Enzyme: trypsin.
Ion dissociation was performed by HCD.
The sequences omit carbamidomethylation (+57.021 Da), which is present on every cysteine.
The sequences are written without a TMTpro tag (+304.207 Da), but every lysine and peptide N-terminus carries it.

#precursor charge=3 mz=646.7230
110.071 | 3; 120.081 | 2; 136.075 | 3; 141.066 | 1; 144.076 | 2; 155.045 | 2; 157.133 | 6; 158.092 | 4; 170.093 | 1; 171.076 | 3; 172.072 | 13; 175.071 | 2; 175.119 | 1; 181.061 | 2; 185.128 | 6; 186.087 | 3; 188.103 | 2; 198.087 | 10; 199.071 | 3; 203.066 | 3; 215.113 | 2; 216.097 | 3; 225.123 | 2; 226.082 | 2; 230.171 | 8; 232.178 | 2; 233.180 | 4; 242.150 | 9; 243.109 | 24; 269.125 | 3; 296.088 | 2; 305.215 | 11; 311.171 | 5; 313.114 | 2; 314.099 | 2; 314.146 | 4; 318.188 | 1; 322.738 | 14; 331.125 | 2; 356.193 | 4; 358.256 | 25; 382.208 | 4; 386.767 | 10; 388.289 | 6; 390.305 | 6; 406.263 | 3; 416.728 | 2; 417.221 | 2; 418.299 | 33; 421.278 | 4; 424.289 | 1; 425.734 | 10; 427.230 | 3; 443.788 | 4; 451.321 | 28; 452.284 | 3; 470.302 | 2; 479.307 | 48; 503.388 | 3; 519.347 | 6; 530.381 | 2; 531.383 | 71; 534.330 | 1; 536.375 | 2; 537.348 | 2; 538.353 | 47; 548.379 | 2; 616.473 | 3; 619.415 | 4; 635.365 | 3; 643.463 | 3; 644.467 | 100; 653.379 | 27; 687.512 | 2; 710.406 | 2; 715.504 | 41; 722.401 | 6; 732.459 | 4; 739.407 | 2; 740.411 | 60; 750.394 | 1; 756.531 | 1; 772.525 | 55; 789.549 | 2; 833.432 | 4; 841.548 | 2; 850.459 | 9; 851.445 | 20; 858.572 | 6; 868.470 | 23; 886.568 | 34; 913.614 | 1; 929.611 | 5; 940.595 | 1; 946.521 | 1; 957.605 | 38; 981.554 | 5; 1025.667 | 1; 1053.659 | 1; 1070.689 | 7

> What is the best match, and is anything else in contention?
LILAGNALQSDSK
Match probability: 99%

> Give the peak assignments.
m/z 144.076: int GN-CO
m/z 157.133: int LA-CO
m/z 158.092: int NA-CO
m/z 172.072: int GN
m/z 175.071: int SD-CO
m/z 185.128: int LA
m/z 186.087: int NA
m/z 188.103: int QS-CO
m/z 198.087: int QS-H2O
m/z 203.066: int SD
m/z 216.097: int QS
m/z 242.150: int LQ
m/z 243.109: int AGN
m/z 305.215: intact tag
m/z 313.114: int QSD-H2O
m/z 314.146: int AGNA
m/z 318.188: y3-H2O²⁺
m/z 331.125: int QSD
m/z 356.193: int LAGN
m/z 390.305: a1
m/z 418.299: b1
m/z 425.734: y5-H2O²⁺
m/z 427.230: int NALQ
m/z 451.321: y1
m/z 503.388: a2
m/z 531.383: b2
m/z 538.353: y2
m/z 616.473: a3
m/z 635.365: y3-H2O
m/z 644.467: b3
m/z 653.379: y3
m/z 687.512: a4
m/z 715.504: b4
m/z 722.401: y4-H2O
m/z 740.411: y4
m/z 772.525: b5
m/z 850.459: y5-H2O
m/z 851.445: y5-NH3
m/z 858.572: a6
m/z 868.470: y5
m/z 886.568: b6
m/z 929.611: a7
m/z 957.605: b7
m/z 981.554: y6
m/z 1053.659: b8-NH3
m/z 1070.689: b8

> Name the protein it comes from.
Dystonin (DST, Q03001), residues 404 to 416.

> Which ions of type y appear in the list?
y1, y2, y3, y4, y5 and y6.

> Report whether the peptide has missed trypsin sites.
Missed sites: 0.